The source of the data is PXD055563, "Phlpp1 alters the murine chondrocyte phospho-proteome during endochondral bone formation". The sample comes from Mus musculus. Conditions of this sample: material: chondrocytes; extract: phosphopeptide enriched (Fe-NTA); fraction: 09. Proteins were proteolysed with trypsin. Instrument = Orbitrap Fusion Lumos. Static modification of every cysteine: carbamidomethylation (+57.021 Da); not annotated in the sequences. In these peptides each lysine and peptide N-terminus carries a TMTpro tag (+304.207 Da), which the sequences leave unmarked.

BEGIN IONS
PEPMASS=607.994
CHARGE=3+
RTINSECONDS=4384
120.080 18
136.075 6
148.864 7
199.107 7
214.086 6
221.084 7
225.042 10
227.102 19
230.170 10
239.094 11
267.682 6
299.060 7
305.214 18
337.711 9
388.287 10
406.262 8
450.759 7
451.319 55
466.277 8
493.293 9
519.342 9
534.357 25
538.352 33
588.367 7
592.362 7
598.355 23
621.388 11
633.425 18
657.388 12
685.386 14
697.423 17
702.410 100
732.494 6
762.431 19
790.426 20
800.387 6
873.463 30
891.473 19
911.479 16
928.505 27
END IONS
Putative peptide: TIS(ph)NPEVVM(ox)K
Match confidence: 99%
Other contenders: none
Modified residues: phosphorylation on S3 and oxidation on M9 | Calculated mass: 1820.9604 Da | Bond coverage: 6 of 9 | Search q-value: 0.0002 | Source protein: Afadin (Afdn, Q9QZQ1) | Position in protein: 214-223 | Protein's organism: Mus musculus | Measured neutral mass: 1820.960 Da | Order not fixed by the main ion series: S3-N4, P5-V7
Labelled peaks: tag ion at 305.21, b1 at 406.26, y1 at 451.32, b2 at 519.34, y2-64 at 534.36, b3-98 at 588.37, y2 at 598.36, y3-64 at 633.43, y3 at 697.42, b4-98 at 702.41, y4-64 at 732.49, b4 at 800.39, b6-98 at 928.51